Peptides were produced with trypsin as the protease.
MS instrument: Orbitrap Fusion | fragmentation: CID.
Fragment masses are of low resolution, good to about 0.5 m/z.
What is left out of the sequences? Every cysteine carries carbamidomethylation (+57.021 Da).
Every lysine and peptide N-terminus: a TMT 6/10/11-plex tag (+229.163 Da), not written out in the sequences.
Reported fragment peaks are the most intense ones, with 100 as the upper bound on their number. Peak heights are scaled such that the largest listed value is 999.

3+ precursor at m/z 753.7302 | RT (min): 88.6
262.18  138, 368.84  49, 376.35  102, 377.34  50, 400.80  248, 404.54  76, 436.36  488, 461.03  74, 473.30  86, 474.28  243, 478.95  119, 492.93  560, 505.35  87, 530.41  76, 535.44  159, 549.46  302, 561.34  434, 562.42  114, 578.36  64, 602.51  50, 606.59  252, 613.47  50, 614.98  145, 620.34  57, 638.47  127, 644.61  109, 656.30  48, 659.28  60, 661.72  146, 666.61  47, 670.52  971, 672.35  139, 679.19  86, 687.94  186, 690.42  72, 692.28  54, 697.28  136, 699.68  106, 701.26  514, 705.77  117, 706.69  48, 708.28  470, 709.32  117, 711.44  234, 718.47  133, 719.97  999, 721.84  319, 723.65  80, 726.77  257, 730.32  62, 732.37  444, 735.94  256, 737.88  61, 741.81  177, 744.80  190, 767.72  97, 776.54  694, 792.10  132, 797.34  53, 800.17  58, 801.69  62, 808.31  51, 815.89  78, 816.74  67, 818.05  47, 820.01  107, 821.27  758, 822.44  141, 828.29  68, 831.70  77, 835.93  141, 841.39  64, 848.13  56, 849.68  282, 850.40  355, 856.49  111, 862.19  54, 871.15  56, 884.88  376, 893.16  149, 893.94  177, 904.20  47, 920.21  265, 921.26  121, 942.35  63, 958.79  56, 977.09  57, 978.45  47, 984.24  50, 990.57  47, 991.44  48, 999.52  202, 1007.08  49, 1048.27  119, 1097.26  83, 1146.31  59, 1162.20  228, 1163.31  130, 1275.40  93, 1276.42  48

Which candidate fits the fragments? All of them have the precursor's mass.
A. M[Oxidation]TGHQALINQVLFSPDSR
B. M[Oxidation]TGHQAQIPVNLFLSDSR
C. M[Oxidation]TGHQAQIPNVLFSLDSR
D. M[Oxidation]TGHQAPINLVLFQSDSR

A, i.e. M[Oxidation]TGHQALINQVLFSPDSR. Matched b and y ions: 31 for A, 12 for B, 12 for C and 11 for D.

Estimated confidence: 0.99
Interpreted peaks: y2 at 262.18; b5(2+) at 400.80; b6(2+) at 436.36; y4 at 474.28; b7(2+) at 492.93; b8(2+) at 549.46; y5 at 561.34; y5 13C at 562.42; b9(2+) at 606.59; y11(2+) at 638.47; b10(2+) at 670.52; b4 at 672.35; y6 at 708.28; y6 13C at 709.32; b11(2+) at 719.97; y13(2+) at 730.32; b12(2+) at 776.54; b5 at 800.17; y7 at 821.27; y7 13C at 822.44; b13(2+) at 850.40; b14(2+) at 893.94; y8 at 920.21; y8 13C at 921.26; b16(2+) at 999.52; y9 at 1048.27; y11 at 1275.40; y11 13C at 1276.42